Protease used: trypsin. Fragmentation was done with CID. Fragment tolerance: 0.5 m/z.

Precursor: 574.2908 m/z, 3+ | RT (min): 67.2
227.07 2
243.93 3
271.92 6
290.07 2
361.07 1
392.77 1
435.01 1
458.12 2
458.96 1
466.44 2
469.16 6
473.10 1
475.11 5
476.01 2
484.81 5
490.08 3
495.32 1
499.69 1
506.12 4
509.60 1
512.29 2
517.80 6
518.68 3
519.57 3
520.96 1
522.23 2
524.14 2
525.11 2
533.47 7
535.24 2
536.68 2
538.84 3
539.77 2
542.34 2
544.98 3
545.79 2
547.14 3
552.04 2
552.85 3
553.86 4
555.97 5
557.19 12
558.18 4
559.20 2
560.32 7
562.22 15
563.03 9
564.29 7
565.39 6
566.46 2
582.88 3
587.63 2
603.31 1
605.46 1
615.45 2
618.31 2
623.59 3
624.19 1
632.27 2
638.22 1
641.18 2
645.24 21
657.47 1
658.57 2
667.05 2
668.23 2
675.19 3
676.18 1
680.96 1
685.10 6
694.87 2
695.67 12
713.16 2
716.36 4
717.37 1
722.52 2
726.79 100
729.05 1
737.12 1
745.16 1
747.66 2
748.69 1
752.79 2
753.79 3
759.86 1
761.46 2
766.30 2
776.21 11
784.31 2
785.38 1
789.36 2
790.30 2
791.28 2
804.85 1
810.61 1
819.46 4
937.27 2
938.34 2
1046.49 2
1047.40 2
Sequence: VDTAAVGAVFDISNADR (0.99)
Mods: none | Monoisotopic mass: 1719.8428 Da | Precursor error: +4.5 ppm | Intensity explained: 14% | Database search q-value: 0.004 | Cleavage: one end was not made by the enzyme | Stretches of unproven order: V1-D2, T3-V6, G7-V9, F10-D11, N14-R17
Assignments: 475.11 (y4) | 562.22 (y5) | 675.19 (y6) | 469.16 (y8^2) | 582.88 (y11^2) | 753.79 (y15^2) | 557.19 (b6) | 784.31 (b9) | 476.01 (y4 iso1) | 558.18 (b6 iso1) | 676.18 (y6 iso1) | 785.38 (b9 iso1)